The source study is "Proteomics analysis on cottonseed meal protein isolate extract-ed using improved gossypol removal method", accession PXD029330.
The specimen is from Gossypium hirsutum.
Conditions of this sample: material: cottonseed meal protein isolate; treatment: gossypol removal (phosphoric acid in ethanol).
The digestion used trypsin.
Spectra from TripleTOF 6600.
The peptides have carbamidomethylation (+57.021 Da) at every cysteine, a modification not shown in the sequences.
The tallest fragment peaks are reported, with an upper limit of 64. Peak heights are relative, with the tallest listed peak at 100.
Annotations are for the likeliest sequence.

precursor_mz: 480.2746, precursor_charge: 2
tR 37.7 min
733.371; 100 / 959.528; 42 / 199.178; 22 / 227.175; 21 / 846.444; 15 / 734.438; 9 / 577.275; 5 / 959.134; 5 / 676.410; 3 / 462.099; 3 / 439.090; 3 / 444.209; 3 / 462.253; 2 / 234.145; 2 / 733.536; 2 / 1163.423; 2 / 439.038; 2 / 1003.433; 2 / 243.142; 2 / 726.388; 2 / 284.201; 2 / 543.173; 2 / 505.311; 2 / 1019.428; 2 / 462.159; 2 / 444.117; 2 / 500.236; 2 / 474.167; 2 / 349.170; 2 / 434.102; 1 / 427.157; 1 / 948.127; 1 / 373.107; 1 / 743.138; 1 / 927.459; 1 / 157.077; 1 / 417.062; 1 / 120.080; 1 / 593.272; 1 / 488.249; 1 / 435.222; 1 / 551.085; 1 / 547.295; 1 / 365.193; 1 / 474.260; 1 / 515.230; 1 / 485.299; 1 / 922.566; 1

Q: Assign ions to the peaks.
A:
y2 234.145
y3 349.170
y4 462.253
y5 577.275
y7 733.371
y8 846.444
b2 227.175
b3 284.201
a2 199.178

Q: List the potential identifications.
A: IIGVDIDSK
Probability: 99%

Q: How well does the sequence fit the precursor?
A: Compared with the calculated m/z (480.2740), the error amounts to +1.2 ppm.